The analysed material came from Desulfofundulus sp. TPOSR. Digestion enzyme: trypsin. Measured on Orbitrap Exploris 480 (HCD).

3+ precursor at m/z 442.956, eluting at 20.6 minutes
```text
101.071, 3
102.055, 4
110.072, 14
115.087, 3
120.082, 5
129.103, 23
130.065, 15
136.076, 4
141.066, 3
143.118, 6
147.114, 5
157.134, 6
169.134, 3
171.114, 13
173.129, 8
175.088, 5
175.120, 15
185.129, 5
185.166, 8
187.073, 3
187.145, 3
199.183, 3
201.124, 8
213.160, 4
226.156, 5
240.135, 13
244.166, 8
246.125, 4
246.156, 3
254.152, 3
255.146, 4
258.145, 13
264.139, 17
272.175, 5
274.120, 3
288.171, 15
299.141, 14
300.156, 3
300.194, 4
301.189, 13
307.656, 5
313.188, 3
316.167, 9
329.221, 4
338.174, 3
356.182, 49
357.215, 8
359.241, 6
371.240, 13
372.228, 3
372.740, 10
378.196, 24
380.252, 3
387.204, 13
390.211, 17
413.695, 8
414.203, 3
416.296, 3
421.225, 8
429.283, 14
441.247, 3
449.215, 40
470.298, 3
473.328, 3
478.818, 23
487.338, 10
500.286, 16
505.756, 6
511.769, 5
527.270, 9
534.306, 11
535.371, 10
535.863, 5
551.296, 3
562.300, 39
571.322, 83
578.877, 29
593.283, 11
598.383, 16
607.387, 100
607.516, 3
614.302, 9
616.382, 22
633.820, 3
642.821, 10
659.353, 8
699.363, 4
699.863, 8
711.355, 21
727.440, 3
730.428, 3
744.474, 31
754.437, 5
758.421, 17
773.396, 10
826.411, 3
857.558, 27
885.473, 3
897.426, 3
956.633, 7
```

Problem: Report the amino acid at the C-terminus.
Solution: Arginine (R).

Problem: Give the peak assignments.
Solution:
175.12,y1
416.30,y3
487.34,y4
616.38,y5
744.47,y6
372.74,y6++
857.56,y7
429.28,y7++
956.63,y8
478.82,y8++
578.88,y10++
607.39,y11++
171.11,b2
258.15,b3
470.30,b5
727.44,y6-NH3
598.38,y11-H2O++
240.14,b3-H2O
143.12,a2
300.19,int. SLV
357.22,int. GSLV
102.06,imm E

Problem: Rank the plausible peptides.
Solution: LGSLVIKEALKR
P(correct): 0.99

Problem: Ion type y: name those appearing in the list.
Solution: y1, y3, y4, y5, y6, y7, y8, y10 and y11.